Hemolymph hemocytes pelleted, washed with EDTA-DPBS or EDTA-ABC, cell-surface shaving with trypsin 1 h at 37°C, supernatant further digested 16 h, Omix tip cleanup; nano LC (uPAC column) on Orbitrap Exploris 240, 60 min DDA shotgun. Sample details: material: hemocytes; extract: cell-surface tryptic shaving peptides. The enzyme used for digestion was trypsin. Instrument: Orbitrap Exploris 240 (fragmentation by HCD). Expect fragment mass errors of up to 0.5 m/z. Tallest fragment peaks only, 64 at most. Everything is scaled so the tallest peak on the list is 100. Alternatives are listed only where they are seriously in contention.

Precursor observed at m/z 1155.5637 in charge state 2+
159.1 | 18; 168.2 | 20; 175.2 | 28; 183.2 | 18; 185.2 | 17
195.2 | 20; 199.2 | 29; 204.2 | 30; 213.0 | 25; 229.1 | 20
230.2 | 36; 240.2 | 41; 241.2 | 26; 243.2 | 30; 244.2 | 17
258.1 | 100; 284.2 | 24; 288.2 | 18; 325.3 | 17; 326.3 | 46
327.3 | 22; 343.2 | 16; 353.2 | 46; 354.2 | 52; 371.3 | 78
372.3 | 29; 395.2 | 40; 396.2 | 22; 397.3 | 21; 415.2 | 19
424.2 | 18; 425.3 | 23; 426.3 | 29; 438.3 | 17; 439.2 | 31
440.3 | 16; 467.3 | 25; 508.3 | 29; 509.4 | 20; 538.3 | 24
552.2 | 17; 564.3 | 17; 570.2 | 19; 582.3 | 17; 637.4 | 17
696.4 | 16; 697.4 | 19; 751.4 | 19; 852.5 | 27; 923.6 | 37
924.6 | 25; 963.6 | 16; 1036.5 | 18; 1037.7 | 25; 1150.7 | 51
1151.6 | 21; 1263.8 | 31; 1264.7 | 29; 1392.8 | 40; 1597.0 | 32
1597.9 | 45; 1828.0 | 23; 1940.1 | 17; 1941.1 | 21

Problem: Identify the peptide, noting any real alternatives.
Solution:
- QEIIDDGFELNLATNEIGYR - 99%

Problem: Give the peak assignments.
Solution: 175.2 (y1); 395.2 (y3); 508.3 (y4); 637.4 (y5); 751.4 (y6); 852.5 (y7); 923.6 (y8); 1036.5 (y9); 1150.7 (y10); 1263.8 (y11); 1392.8 (y12); 1597.0 (y14); 1940.1 (y17); 258.1 (b2); 371.3 (b3); 240.2 (b2-18); 353.2 (b3-18); 354.2 (b3-17); 467.3 (b4-17); 582.3 (b5-17); 696.4 (b6-18); 697.4 (b6-17); 230.2 (a2); 343.2 (a3); 372.3 (b3 isotope); 924.6 (y8 isotope); 1151.6 (y10 isotope); 1264.7 (y11 isotope); 1941.1 (y17 isotope)

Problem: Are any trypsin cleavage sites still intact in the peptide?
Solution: None were missed.

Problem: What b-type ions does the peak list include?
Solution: b2 and b3.

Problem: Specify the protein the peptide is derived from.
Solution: Basement membrane-specific heparan sulfate proteoglycan core protein isoform X32 (LOC409722, A0A7M7MMJ1), residues 1938 to 1957.

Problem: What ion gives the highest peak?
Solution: The peak at m/z 258.1 comes from b2, that is, the first 2 residues (QE), charge 1+.